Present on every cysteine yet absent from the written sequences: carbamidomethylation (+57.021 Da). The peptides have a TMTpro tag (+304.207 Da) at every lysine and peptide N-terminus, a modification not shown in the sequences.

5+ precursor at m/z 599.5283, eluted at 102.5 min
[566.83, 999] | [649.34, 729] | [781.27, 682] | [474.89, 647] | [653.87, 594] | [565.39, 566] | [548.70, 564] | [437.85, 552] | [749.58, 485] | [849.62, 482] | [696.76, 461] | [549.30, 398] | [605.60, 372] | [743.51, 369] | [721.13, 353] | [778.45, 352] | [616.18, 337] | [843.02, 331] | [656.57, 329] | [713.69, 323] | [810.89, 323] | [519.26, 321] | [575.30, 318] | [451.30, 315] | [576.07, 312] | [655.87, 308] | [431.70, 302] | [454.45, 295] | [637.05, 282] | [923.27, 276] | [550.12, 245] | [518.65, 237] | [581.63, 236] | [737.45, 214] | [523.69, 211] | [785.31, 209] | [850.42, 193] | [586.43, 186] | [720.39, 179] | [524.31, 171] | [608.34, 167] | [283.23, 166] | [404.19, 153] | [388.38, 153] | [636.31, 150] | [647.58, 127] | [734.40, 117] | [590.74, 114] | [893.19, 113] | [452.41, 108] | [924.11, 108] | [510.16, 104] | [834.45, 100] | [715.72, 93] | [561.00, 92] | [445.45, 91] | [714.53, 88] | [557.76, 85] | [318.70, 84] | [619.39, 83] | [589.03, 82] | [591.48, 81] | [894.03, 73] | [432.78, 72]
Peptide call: EDDKLTEEEFIEGTLANK
Conf.: almost certain, 99%
Modified residues: only the fixed ones | Error: -0.4 ppm | Explained intensity: 31% | Protein: Recoverin (Rcvrn, P34057) | Measured neutral mass: 2992.605 Da
What each peak is:
[566.83, 999] unknown | [649.34, 729] y9^2 | [781.27, 682] unknown | [474.89, 647] unknown | [653.87, 594] unknown | [565.39, 566] y2 | [548.70, 564] unknown | [437.85, 552] unknown | [749.58, 485] y4 | [849.62, 482] b9^2 | [696.76, 461] unknown | [549.30, 398] b2 | [605.60, 372] b5^2 | [743.51, 369] unknown | [721.13, 353] unknown | [778.45, 352] unknown | [616.18, 337] unknown | [843.02, 331] unknown | [656.57, 329] unknown | [713.69, 323] y10^2 | [810.89, 323] unknown | [519.26, 321] unknown | [575.30, 318] unknown | [451.30, 315] y1 | [576.07, 312] unknown | [655.87, 308] b6^2 | [431.70, 302] unknown | [454.45, 295] y6^2 | [637.05, 282] unknown | [923.27, 276] b10^2 | [550.12, 245] unknown | [518.65, 237] unknown | [581.63, 236] unknown | [737.45, 214] unknown | [523.69, 211] unknown | [785.31, 209] unknown | [850.42, 193] unknown | [586.43, 186] unknown | [720.39, 179] b7^2 | [524.31, 171] unknown | [608.34, 167] unknown | [283.23, 166] y2^2 | [404.19, 153] unknown | [388.38, 153] unknown | [636.31, 150] y3 or a3 | [647.58, 127] unknown | [734.40, 117] unknown | [590.74, 114] unknown | [893.19, 113] y13^2 | [452.41, 108] y1 iso1 | [924.11, 108] unknown | [510.16, 104] unknown | [834.45, 100] unknown | [715.72, 93] unknown | [561.00, 92] unknown | [445.45, 91] unknown | [714.53, 88] unknown | [557.76, 85] unknown | [318.70, 84] y3^2 | [619.39, 83] y3-17 | [589.03, 82] unknown | [591.48, 81] unknown | [894.03, 73] unknown | [432.78, 72] unknown

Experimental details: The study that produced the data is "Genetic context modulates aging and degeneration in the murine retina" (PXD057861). Sample organism: Mus musculus. Sample details: material: retina; mixed conditions: nine mouse strains at 4, 12 and 18 months, both sexes, plus pooled carrier channel. The sample was digested using trypsin. The fragmentation method was CID, and the measurements were made on Orbitrap Eclipse. The fragment scans are low resolution (about ±0.5 m/z).